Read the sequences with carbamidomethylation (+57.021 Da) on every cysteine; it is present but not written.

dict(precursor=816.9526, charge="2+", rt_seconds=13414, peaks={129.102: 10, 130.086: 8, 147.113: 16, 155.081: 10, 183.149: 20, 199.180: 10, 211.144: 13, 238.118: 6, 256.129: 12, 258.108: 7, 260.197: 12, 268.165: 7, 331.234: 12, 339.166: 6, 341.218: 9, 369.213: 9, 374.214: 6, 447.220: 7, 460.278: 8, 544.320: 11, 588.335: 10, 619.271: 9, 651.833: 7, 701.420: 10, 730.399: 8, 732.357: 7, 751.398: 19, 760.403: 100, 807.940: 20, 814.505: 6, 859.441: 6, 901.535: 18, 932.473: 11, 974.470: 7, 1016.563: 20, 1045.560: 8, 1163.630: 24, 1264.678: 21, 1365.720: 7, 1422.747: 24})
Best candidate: LPGTTFDSLLQEALK (90%)
PTMs: none; Chemical formula: C74H121N17O24; Calculated monoisotopic mass: 1631.8770 Da; Precursor error: +8.3 ppm; Share of listed intensity explained: 88%; Bond coverage: 14 of 14; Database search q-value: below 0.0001; Order taken from the database: none
Fragment assignments: 129.10 (y1-H2O), 130.09 (y1-NH3), 147.11 (y1), 155.08 (PG internal), 183.15 (a2), 211.14 (b2), 238.12 (PGT-H2O internal), 256.13 (PGT internal), 258.11 (QE internal), 260.20 (y2), 268.17 (b3), 331.23 (y3), 341.22 (a4), 369.21 (b4), 460.28 (y4), 588.34 (y5), 619.27 (PGTTFD internal), 701.42 (y6), 732.36 (b7), 751.40 (y14-H2O++), 760.40 (y14++), 807.94 (precursor-H2O++), 814.51 (y7), 901.54 (y8), 932.47 (b9), 1016.56 (y9), 1045.56 (b10), 1163.63 (y10), 1264.68 (y11), 1365.72 (y12), 1422.75 (y13)

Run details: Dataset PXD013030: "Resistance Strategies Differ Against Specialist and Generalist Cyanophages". Recorded for this sample: organism: Synechococcus; treatment: cyanophage infection. The protease here was trypsin. Instrument: Q Exactive; fragmentation: HCD.